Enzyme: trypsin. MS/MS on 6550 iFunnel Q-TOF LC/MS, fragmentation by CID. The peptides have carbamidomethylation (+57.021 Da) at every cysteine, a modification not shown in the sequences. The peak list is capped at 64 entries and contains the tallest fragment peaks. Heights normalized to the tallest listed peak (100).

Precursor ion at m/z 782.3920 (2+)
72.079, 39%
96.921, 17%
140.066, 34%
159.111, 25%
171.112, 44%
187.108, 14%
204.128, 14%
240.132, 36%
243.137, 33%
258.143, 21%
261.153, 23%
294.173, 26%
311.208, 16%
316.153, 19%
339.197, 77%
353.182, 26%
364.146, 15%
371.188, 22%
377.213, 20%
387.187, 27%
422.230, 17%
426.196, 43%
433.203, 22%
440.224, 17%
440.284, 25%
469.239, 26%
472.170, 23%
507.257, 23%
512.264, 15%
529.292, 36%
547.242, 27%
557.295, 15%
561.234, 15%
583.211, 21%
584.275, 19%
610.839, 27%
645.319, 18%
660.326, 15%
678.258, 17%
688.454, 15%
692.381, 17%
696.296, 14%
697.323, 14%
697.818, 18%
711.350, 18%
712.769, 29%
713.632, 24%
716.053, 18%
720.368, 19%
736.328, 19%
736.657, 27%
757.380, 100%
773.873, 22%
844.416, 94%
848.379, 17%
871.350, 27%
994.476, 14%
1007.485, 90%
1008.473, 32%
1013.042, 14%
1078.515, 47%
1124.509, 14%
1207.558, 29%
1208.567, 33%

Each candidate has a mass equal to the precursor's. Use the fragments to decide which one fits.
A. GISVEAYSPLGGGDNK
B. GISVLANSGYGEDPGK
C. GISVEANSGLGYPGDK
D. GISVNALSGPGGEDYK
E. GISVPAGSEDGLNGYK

GISVEAYSPLGGGDNK, labeled A. b and y ion matches: 14 for A, 4 for B, 7 for C, 4 for D and 4 for E.

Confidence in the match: high, 99%
Identified fragments: 757.380 -> y8, 844.416 -> y9, 1007.485 -> y10, 339.197 -> b4-H2O, 1078.515 -> y11, 171.112 -> b2, 72.079 -> Imm-V, 240.132 -> b3-H2O, 1208.567 -> y12 isotope, 1207.558 -> y12, 547.242 -> y6, 387.187 -> internal SVEA, 159.111 -> internal SV-CO, 261.153 -> y2, 773.873 -> p-NH3++, 433.203 -> y4, 258.143 -> b3, 720.368 -> b7, 660.326 -> y7, 364.146 -> internal EAY, 557.295 -> b6, 187.108 -> internal SV, 697.323 -> y14++